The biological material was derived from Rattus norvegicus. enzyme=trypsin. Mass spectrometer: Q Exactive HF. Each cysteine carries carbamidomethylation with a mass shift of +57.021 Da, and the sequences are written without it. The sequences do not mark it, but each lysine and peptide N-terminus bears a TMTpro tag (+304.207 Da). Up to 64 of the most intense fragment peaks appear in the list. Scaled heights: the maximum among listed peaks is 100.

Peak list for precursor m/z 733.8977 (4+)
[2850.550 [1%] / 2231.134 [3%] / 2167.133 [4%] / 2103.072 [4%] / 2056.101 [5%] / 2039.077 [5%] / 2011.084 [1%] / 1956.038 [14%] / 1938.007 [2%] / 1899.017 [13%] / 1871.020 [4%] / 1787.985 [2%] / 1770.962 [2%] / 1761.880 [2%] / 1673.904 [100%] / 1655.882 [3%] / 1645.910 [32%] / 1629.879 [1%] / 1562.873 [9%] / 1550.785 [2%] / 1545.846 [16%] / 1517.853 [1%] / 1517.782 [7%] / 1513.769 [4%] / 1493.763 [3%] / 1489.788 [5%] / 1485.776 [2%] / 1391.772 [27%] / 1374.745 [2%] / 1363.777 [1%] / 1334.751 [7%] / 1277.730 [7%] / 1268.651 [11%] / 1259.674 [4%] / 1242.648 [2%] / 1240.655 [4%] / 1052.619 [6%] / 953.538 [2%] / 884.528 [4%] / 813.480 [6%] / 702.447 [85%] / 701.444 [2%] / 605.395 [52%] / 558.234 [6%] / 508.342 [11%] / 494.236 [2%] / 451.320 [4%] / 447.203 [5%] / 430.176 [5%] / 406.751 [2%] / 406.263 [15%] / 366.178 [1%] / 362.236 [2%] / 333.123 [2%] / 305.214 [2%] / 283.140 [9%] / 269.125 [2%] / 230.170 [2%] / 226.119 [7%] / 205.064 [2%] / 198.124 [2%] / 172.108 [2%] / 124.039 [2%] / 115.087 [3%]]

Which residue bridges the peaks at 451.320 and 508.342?
They sit 57.022 apart, and that matches glycine (G) (residue mass 57.021).

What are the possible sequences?
TPPQRPAPQGGPGQPQGM[Oxidation]QPPGK
Confidence in the match: confident, 99%

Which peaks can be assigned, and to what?
1673.904 = b14 | 702.447 = y4 | 605.395 = y3 | 1645.910 = a14 | 1391.772 = b11 | 1545.846 = b13 | 406.263 = b1 | 1956.038 = b17 | 1899.017 = b16 | 508.342 = y2 | 283.140 = internal PQG | 1277.730 = b9 | 226.119 = internal PQ | 1334.751 = b10 | 558.234 = internal PQGM[Oxidation]Q | 1052.619 = b7 | 813.480 = y5-NH3 | 2039.077 = b18-CH4SO | 430.176 = internal PQGM[Oxidation] | 1871.020 = a16 | 884.528 = b5 | 2103.072 = b18 | 451.320 = y1 | 2167.133 = b19-CH4SO | 1259.674 = y9 | 2231.134 = b19 | 1770.962 = b15 | 494.236 = internal PQGGPG | 205.064 = internal GM[Oxidation] | 333.123 = internal QGM[Oxidation] | 305.214 = intact tag | 269.125 = internal GGPG | 1374.745 = b11-NH3 | 1242.648 = y9-NH3 | 198.124 = internal PQ-CO | 1363.777 = a11 | 1517.853 = a13

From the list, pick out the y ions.
y1, y2, y3, y4 and y9.

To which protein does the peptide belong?
Synapsin-2 (Syn2, Q63537), residues 449 to 471.

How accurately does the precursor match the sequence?
Theoretical m/z = 733.8981, thus error = -0.6 ppm.

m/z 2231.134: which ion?
Ion: b19. m/z: 2231.134. Corresponds to the first 19 residues (TPPQRPAPQGGPGQPQGMQ), charge 1+.